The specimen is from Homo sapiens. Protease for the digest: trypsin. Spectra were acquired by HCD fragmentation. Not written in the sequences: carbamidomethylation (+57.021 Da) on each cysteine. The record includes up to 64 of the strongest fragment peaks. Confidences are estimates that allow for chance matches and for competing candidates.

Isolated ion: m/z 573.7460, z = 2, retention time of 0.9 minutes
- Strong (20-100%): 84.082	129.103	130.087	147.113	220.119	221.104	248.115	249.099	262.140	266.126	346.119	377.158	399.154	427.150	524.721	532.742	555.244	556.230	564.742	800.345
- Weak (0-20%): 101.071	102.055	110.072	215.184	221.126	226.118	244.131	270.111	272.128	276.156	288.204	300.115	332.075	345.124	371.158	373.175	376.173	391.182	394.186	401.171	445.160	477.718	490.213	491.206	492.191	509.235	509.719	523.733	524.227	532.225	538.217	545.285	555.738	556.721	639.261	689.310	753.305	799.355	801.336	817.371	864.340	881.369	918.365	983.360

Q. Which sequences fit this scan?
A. QHQNTM(+15.99)EDK
ID confidence: 99%
Alternative assignments: nothing close

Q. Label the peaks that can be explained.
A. 84.082 [imm K-NH3], 101.071 [a1], 102.055 [imm E], 110.072 [imm H], 129.103 [y1-H2O], 130.087 [y1-NH3], 147.113 [y1], 244.131 [y2-H2O], 248.115 [b2-H2O], 249.099 [b2-NH3], 262.140 [y2], 266.126 [b2], 373.175 [y3-H2O], 376.173 [b3-H2O], 377.158 [y6²⁺], 391.182 [y3], 394.186 [b3], 477.718 [y8-CH4SO²⁺], 490.213 [b4-H2O], 491.206 [b4-NH3], 509.719 [y8²⁺], 538.217 [y4], 564.742 [p-H2O²⁺], 639.261 [y5], 689.310 [y6-CH4SO], 753.305 [y6], 817.371 [y7-CH4SO], 864.340 [y7-NH3], 881.369 [y7], 983.360 [b8-NH3]

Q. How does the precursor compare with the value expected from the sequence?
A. Theoretical m/z = 573.7458, thus error = +0.3 ppm.

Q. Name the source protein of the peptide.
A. DNA-dependent protein kinase catalytic subunit (PRKDC, P78527), residues 2351 to 2359.

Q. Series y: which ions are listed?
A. y1, y2, y3, y4, y5, y6, y7 and y8.

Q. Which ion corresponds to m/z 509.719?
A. The signal at m/z 509.719 is annotated y8²⁺: the last 8 residues (HQNTMEDK), charge 2+.